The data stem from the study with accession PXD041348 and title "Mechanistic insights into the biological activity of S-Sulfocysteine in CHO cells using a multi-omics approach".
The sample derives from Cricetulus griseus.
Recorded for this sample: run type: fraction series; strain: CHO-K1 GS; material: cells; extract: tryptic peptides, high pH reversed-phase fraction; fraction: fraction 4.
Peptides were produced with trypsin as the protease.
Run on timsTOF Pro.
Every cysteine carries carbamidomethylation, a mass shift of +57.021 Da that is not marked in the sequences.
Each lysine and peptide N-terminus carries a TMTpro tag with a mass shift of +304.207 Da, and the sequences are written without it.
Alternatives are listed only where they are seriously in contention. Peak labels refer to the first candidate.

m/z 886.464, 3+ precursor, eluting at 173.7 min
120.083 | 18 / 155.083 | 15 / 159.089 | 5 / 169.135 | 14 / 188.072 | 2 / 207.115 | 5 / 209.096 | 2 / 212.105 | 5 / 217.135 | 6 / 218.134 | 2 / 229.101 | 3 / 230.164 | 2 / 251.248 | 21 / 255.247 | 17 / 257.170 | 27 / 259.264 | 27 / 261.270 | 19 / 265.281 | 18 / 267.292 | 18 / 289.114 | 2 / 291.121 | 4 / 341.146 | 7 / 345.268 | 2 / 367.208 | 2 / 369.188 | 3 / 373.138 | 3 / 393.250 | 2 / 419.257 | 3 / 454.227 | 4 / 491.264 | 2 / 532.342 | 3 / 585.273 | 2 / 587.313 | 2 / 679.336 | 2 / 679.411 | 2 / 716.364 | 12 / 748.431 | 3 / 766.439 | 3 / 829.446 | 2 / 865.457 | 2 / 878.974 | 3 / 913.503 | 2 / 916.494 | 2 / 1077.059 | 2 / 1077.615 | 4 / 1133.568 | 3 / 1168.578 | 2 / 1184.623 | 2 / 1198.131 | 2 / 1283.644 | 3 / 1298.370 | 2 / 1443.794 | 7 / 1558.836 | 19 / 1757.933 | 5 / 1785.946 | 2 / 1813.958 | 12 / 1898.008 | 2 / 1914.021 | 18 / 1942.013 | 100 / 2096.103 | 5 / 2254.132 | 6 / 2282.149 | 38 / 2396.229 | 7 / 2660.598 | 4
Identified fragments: immonium F = 120.083 | int(PG) = 155.083 | int(PGG) = 212.105 | int(PGGE) = 341.146 | int(RDP) = 369.188 | b1 = 419.257 | int(PGGEL) = 454.227 | b2 = 532.342 | int(PGGELM) = 585.273 | b3 = 679.411 | y7 = 716.364 | b4-H2O = 748.431 | b4 = 766.439 | b12++ = 878.974 | b5 = 913.503 | b17++ = 1077.059 | b19++ = 1198.131 | b9 = 1443.794 | b10 = 1558.836 | b13 = 1813.958 | a14 = 1914.021 | b14 = 1942.013 | b16 = 2096.103 | b18 = 2282.149
Match: NIFSFFLNRDPTGQPGGELML, very strong, 99%
Molecular formula: C115[13C]7H186N28[15N]2O34S
Calculated mass: 2656.3644 Da
Intensity explained: 53%
Bonds covered: 14 of 20
Source protein: Cathepsin D (Ctsd, G3I4W7)
Protein positions: 223-243
Measured neutral mass: 2656.370 Da
Specificity: one end was not made by the enzyme